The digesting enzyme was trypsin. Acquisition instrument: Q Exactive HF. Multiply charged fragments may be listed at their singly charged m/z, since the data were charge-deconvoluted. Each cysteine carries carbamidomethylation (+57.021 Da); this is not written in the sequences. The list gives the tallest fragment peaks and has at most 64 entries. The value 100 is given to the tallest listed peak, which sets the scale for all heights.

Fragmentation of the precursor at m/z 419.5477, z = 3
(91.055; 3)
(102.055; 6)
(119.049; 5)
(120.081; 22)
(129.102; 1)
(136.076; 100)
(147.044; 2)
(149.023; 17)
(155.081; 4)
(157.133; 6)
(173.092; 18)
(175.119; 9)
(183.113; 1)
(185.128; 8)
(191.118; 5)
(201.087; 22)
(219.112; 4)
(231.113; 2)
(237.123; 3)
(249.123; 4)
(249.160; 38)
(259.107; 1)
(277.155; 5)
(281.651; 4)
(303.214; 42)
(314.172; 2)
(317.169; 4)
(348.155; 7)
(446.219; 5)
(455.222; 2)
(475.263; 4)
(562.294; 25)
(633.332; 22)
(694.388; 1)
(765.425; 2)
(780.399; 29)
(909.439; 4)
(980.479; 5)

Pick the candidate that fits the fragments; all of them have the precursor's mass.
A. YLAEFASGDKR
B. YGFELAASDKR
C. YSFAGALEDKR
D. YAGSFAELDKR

A, i.e. YLAEFASGDKR. Tally of matched b and y ions: 12 for A, 2 for B, 2 for C and 2 for D.

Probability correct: 0.99
Annotation: 102.055 imm. E, 120.081 imm. F, 136.076 imm. Y, 157.133 int. LA-CO, 173.092 int. AE-CO, 175.119 y1, 185.128 int. LA, 191.118 int. FA-CO, 201.087 int. AE, 219.112 int. FA, 249.160 a2, 277.155 b2, 281.651 y5^2, 303.214 y2, 314.172 int. LAE, 317.169 y6^2, 348.155 int. AEF, 446.219 y8-H2O^2, 455.222 y8^2, 475.263 y4, 562.294 y5, 633.332 y6, 780.399 y7, 909.439 y8, 980.479 y9